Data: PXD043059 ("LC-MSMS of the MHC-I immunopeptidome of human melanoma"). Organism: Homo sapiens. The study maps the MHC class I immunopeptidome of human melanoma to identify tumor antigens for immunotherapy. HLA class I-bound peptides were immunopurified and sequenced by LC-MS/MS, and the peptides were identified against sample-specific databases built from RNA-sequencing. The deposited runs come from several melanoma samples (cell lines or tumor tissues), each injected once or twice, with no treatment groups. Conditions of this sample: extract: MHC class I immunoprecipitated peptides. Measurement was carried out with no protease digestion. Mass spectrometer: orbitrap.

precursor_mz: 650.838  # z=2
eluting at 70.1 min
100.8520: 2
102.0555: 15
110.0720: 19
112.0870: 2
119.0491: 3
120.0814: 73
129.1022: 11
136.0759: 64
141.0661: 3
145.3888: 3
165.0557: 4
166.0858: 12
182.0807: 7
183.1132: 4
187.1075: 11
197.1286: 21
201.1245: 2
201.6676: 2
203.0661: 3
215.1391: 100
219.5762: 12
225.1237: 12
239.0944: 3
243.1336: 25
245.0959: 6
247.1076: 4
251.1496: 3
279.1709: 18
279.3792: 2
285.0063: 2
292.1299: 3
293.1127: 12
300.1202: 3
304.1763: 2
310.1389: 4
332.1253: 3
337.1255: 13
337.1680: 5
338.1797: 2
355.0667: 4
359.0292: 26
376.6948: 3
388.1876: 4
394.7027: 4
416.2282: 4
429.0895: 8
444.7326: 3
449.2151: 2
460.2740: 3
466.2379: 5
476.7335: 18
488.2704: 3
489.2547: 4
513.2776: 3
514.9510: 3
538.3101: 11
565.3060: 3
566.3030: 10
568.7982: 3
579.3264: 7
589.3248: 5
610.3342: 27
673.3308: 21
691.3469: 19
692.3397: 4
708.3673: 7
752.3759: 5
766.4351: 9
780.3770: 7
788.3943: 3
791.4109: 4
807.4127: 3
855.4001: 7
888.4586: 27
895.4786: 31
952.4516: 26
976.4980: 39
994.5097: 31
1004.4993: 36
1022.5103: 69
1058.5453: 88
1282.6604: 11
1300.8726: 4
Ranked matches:
* ELYERPPHLF	99%
Molecular formula: C62H89N15O16
Theoretical neutral mass: 1299.6612 Da
Matched intensity: 64%
Cleavages seen: 8 of 9
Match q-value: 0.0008
Source protein: Unconventional myosin-Id (MYO1D, O94832)
Precursor neutral mass: 1299.661 Da
Peak assignments:
m/z 102.0555: a1
m/z 110.0720: imm(H)
m/z 112.0870: imm(R-NH3)
m/z 120.0814: imm(F)
m/z 136.0759: imm(Y)
m/z 166.0858: y1
m/z 215.1391: a2
m/z 225.1237: b2-H2O
m/z 243.1336: b2
m/z 251.1496: int(HL)
m/z 279.1709: y2
m/z 293.1127: int(YE)
m/z 337.1680: b5-H2O++
m/z 388.1876: b3-H2O
m/z 394.7027: b6++
m/z 416.2282: y3
m/z 449.2151: int(YER)
m/z 488.2704: int(RPPH)
m/z 513.2776: y4
m/z 610.3342: y5
m/z 673.3308: b5-H2O
m/z 691.3469: b5
m/z 766.4351: y6
m/z 788.3943: b6
m/z 895.4786: y7
m/z 994.5097: a8
m/z 1004.4993: b8-H2O
m/z 1022.5103: b8
m/z 1058.5453: y8
Looks chimeric with: DSFPM(+15.99)EIRQY [z=2] - y1 182.0807, b2 203.0661, y2 310.1389, y3 466.2379, y4 579.3264, y5 708.3673, y6 855.4001, y7 952.4516